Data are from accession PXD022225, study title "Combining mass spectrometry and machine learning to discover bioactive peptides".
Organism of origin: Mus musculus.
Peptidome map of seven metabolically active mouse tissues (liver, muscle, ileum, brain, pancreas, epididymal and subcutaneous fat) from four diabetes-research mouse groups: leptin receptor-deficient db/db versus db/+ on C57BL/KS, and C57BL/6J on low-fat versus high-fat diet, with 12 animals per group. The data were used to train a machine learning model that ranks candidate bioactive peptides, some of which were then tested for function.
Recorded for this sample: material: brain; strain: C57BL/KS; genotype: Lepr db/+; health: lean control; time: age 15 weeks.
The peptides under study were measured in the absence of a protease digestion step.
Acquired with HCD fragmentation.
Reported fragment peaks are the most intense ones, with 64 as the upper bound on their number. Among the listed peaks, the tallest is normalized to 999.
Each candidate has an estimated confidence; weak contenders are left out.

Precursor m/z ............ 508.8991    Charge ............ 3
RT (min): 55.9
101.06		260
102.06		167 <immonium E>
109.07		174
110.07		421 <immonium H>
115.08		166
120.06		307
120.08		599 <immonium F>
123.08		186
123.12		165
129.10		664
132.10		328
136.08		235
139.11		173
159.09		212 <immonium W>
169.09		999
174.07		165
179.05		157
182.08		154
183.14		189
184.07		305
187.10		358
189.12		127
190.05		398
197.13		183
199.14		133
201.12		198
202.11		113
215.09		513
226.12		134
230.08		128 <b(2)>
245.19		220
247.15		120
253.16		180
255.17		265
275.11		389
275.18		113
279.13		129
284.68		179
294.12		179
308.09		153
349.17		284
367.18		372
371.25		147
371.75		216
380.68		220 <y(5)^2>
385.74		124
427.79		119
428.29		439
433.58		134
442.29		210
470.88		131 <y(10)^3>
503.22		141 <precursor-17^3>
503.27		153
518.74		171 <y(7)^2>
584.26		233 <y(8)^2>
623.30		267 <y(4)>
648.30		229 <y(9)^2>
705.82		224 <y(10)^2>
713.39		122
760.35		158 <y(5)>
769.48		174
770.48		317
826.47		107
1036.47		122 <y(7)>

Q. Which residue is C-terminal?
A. It is tryptophan (W).

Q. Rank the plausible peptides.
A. NDKMFEHDFRW, probability 99%